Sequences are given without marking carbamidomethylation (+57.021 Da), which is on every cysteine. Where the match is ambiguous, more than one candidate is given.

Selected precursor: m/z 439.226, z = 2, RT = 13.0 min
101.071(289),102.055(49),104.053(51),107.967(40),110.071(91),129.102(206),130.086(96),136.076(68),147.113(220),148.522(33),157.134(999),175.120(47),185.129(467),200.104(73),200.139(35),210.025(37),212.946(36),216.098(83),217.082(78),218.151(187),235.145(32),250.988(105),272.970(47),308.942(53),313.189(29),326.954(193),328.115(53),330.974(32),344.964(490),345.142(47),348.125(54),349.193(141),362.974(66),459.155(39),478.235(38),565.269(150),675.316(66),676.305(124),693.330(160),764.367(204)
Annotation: Q immonium 101.07, E immonium 102.06, M immonium 104.05, y1-H2O 129.10, y1-NH3 130.09, y1 147.11, a2 157.13, b2 185.13, int. AQ 200.10, y2-H2O 200.14, int. QS 216.10, int. SE 217.08, y2 218.15, b3 313.19, int. QSE 345.14, int. SEM 348.13, y3 349.19, y4 478.24, y5 565.27, y6-H2O 675.32, y6-NH3 676.31, y6 693.33, y7 764.37
Call: LAQSEMAK
P(correct): 99%
Backbone bonds with an ion: 7 of 7; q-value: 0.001; Observed mass: 876.437 Da; Order taken from the database: none

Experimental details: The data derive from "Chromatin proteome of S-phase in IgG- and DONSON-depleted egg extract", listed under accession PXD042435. Sample origin: Xenopus laevis. Sample conditions: material: egg extract replicating chromatin; fraction: band 06. Enzymatic digestion was performed using trypsin. Mass spectrometer: Orbitrap Fusion Lumos.